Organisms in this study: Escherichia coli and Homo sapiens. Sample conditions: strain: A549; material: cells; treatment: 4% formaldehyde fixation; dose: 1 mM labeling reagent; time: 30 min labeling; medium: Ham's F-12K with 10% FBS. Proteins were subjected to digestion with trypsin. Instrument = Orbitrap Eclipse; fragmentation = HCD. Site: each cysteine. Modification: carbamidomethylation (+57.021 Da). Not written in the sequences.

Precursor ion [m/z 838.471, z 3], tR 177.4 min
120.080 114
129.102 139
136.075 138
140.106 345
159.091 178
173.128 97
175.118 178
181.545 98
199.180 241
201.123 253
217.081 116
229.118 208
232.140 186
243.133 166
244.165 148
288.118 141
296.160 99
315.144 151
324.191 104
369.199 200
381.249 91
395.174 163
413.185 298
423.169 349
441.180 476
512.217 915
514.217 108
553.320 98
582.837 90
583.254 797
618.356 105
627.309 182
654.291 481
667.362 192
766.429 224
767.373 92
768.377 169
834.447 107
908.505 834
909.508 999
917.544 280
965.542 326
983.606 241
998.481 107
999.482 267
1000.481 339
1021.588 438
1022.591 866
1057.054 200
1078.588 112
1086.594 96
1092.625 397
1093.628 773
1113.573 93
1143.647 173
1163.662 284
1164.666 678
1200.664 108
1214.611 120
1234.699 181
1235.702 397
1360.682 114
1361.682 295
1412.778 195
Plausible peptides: unknown
Precursor neutral mass: 2512.391 Da